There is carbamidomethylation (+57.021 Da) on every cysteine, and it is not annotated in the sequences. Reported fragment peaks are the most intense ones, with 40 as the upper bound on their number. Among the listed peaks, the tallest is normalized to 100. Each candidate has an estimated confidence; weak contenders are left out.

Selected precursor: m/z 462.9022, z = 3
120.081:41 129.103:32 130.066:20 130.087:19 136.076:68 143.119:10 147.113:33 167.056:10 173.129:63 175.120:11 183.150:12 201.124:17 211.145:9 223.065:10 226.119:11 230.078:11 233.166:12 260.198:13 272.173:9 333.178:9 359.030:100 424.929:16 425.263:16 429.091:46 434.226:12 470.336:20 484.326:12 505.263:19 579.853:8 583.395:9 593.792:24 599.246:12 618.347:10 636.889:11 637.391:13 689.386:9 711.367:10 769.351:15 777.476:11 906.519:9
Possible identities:
1) TVDNFVALATGEK with a sodium ion in place of a proton (+21.982 Da) (unlocalised) [0.90]
Protein's organism: Homo sapiens | Neutral mass: 1385.685 Da
Peak annotations:
147.113: y1
333.178: y3
434.226: y4
505.263: y5
618.347: y6
689.386: y7
593.792: y11²⁺
201.124: b2
599.246: b5
769.351: b7
129.103: y1-H2O
130.087: y1-NH3
173.129: a2
120.081: F immonium

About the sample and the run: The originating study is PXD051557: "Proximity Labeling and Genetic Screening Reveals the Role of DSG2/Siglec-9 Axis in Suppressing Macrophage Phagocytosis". Species: Homo sapiens. The study seeks cell-surface ligands of the immunosuppressive receptor Siglec-9 on A375 melanoma cells by APEX2 proximity labeling with a dimeric Siglec-9–APEX2–Fc bait, compared with a sialic acid-binding-deficient mutant bait, followed by streptavidin enrichment and label-free proteomics. Hits were cross-checked with CRISPR knockout screening, identifying DSG2 as a key ligand. Experimental condition: strain: A375 melanoma cell line; material: cells; extract: streptavidin enrichment of biotinylated proteins. Peptides were generated by digestion with trypsin. Acquisition details: instrument Q Exactive, fragmentation HCD.